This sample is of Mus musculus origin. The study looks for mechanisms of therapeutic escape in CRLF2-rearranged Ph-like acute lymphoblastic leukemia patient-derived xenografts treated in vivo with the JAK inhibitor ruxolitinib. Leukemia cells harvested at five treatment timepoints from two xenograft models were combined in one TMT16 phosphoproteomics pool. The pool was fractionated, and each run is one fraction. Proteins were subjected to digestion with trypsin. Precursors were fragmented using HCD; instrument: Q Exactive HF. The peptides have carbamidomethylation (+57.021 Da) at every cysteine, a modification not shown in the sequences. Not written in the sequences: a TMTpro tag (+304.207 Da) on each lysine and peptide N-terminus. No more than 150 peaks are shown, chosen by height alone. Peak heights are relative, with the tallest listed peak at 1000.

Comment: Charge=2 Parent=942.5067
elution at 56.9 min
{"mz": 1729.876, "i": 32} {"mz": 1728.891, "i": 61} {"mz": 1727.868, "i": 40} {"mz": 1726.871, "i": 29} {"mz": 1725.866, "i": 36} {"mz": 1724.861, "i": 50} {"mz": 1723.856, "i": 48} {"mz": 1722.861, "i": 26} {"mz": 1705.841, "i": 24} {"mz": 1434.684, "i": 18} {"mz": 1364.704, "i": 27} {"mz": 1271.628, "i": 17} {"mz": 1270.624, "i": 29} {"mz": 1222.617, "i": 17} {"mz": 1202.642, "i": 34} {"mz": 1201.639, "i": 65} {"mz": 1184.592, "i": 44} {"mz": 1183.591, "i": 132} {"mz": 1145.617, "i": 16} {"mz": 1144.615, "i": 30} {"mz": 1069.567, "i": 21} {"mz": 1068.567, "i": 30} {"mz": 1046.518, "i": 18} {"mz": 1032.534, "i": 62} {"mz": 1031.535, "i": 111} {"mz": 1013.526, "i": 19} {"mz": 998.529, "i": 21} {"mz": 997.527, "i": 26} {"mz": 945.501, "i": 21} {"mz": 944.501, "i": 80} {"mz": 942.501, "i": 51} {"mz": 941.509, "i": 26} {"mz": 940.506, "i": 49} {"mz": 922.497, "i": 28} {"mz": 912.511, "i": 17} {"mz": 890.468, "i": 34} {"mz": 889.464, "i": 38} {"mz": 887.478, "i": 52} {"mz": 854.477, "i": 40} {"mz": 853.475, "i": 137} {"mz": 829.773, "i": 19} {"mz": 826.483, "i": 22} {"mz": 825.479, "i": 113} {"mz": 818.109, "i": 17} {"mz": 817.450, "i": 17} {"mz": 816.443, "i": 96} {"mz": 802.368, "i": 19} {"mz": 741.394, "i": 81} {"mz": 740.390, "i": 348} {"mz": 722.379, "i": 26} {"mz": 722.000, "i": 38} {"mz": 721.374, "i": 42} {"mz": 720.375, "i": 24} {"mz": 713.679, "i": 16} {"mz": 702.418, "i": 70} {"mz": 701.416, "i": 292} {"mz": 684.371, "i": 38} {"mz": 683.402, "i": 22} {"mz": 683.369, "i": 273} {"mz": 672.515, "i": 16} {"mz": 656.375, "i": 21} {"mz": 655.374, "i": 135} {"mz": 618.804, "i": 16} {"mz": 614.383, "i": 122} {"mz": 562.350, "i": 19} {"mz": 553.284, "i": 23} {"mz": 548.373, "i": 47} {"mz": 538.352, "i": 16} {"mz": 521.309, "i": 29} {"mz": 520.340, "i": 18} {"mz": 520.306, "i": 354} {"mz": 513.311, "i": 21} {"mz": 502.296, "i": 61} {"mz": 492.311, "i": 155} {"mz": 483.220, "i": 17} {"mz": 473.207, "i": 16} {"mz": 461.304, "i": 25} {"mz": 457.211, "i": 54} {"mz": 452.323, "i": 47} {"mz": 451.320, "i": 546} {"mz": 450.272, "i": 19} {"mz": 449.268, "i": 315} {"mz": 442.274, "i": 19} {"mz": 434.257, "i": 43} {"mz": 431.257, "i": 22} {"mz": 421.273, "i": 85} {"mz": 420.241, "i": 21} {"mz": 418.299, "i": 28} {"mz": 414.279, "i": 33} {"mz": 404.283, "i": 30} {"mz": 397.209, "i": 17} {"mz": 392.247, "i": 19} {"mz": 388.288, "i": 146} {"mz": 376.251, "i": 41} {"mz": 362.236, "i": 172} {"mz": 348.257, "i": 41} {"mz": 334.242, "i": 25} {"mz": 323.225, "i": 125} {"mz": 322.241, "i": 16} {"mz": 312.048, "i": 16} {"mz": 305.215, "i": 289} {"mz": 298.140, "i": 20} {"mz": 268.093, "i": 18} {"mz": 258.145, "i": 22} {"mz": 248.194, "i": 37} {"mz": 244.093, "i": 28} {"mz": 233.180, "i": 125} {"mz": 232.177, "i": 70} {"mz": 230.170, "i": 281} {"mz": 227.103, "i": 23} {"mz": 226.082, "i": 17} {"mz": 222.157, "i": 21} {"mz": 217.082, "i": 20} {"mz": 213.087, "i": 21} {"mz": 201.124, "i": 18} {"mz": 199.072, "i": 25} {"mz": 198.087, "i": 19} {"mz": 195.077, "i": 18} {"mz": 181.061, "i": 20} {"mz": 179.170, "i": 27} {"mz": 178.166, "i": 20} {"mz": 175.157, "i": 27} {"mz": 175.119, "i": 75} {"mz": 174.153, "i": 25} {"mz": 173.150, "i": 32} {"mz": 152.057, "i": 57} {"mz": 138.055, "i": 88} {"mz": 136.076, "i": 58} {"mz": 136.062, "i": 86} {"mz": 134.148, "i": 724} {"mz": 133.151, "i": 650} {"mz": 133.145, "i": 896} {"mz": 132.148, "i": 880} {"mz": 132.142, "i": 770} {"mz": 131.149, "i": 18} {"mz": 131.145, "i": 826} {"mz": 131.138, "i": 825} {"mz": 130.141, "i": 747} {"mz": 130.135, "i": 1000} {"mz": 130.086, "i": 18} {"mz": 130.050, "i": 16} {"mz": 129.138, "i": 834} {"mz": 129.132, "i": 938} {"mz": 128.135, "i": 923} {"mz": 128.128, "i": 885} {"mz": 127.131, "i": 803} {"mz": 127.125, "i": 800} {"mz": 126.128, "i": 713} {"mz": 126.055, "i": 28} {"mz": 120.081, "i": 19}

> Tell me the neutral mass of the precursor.
M = (m/z − 1.00728) × 2 = 1882.999 Da.

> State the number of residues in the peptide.
The peptide is 13 residues long.

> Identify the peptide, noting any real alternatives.
#1 GSAYGLSGADSYK, 99%

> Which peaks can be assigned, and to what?
reporter 130.135, reporter 129.132, reporter 128.135, reporter 133.145, reporter 128.128, reporter 132.148, reporter 129.138, reporter 131.145, reporter 131.138, reporter 127.131, reporter 127.125, reporter 132.142, reporter 130.141, reporter 134.148, reporter 126.128, reporter 133.151, y1 451.320, b3 520.306, b5 740.390, b2 449.268, y3 701.416, cleaved tag 305.215, b4 683.369, b1 362.236, a3 492.311, b6 853.475, a4 655.374, b10 1183.591, y2 614.383, a6 825.479, y7 1031.535, y4 816.443, a2 421.273, b5 isotope 741.394, y6 944.501, y3 isotope 702.418, y9 1201.639, y7 isotope 1032.534, b3-H2O 502.296, imm Y 136.076, y5 887.478, precursor++ 942.501, b7 940.506, y1 isotope 452.323, b10 isotope 1184.592, b6 isotope 854.477, b4 isotope 684.371, y9 isotope 1202.642, b9 1068.567, y8 1144.615, b11 1270.624, b3 isotope 521.309, b7-H2O 922.497, int. GAD 244.093, y10 1364.704, b8 997.527, b7 isotope 941.509, a1 334.242, y3-H2O 683.402, int. GLS 258.145, a6 isotope 826.483, b2-H2O 431.257, y6 isotope 945.501, b8 isotope 998.529, a4 isotope 656.375, b9 isotope 1069.567, y7-H2O 1013.526, b2 isotope 450.272, reporter 131.149, int. LS 201.124, y4 isotope 817.450, a7 912.511, b11 isotope 1271.628, y8 isotope 1145.617

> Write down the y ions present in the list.
y1, y2, y3, y4, y5, y6, y7, y8, y9 and y10.

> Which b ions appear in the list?
b1, b2, b3, b4, b5, b6, b7, b8, b9, b10 and b11.